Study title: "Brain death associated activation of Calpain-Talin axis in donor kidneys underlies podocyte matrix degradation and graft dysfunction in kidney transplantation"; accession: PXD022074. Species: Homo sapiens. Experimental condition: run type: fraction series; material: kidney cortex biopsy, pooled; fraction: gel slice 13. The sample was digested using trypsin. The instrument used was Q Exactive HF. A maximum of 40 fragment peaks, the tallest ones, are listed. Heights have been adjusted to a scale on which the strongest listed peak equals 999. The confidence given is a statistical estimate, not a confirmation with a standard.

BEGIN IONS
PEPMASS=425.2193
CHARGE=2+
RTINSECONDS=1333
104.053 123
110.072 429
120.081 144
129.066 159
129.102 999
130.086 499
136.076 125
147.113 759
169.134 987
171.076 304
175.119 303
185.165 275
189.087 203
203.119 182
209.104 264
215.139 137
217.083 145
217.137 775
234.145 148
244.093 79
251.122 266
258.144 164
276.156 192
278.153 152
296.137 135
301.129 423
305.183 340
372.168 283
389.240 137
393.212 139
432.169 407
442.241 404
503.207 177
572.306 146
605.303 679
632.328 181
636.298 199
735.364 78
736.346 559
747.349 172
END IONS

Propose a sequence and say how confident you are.
IMYHASK
Conf.: 0.99

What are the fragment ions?
immonium M 104.05
immonium H 110.07
y1-H2O 129.10
y1-NH3 130.09
immonium Y 136.08
y1 147.11
a2 217.14
y2 234.15
internal HAS 296.14
y3 305.18
internal YHA 372.17
internal MYH 432.17
y4 442.24
internal MYHA 503.21
y5 605.30
y6 736.35

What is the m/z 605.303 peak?
You are looking at y5 at m/z 605.303, which corresponds to the last 5 residues (YHASK), charge 1+.

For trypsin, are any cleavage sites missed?
Missed sites: 0.